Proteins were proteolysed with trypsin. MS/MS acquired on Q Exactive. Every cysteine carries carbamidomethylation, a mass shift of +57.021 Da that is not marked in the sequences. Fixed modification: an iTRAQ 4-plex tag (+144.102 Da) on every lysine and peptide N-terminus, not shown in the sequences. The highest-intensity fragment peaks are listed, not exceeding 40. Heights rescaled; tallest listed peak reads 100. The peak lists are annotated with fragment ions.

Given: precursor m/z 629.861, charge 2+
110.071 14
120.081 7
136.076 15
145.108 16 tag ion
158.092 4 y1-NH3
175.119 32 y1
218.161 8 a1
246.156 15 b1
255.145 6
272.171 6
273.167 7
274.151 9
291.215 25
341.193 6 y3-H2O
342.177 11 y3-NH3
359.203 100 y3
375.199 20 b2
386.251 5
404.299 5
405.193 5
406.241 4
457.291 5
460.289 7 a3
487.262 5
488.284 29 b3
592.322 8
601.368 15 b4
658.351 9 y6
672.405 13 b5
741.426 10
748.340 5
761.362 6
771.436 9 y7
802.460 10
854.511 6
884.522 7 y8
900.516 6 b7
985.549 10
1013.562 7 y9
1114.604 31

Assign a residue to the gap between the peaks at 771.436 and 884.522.
The step is 113.086; leucine or isoleucine (L/I) has residue mass 113.084 and matches it.

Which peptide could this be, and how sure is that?
TELLALDPSR
Reliability: 99%

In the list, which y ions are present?
y1, y3, y6, y7, y8 and y9.

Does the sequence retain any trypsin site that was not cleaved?
Zero missed sites.

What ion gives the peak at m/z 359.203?
The peak at m/z 359.203 comes from y3, that is, the last 3 residues (PSR), charge 1+.